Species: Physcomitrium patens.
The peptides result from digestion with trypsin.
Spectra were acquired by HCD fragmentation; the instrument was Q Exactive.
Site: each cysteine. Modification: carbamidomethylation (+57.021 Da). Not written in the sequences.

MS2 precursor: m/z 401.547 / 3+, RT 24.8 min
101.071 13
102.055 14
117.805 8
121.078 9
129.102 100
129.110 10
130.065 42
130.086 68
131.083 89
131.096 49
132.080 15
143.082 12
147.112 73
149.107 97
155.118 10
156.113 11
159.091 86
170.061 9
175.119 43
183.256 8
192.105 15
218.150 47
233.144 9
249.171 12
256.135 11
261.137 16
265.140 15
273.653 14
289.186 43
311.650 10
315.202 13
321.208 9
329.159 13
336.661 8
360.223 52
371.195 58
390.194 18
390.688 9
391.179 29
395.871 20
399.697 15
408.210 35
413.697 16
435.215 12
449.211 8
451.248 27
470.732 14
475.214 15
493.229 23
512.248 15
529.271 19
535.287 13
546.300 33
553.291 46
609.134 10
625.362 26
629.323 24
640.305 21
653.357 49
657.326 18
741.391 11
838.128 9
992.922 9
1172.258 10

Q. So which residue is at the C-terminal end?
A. Lysine (K)

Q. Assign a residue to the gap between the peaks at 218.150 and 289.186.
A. They sit 71.036 apart, and that matches alanine (A) (residue mass 71.037).

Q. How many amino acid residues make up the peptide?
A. It contains 10 residues.

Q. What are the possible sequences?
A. KRDEQWAAAK
Confidence: confident, 99%
Competing matches: n/a

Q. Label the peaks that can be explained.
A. Imm-Q 101.071, Imm-E 102.055, y1-H2O 129.102, y1-NH3 130.086, y1 147.112, Imm-W 159.091, b3-NH3(2+) 192.105, y2 218.150, b4-H2O(2+) 256.135, b4(2+) 265.140, y5(2+) 273.653, y3 289.186, int WAA 329.159, y4 360.223, parent-NH3(3+) 395.871, b6-NH3(2+) 413.697, b7-NH3(2+) 449.211, b4-NH3 512.248, b4 529.271, y5 546.300, b5-NH3 640.305, b5 657.326

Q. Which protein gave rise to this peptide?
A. Uncharacterized protein (LOC112284582, A9T4E1), residues 19 to 28; number of other genes with the same peptide: 2.

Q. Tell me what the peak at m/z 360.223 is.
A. The m/z 360.223 peak is y4, meaning the last 4 residues (AAAK), charge 1+.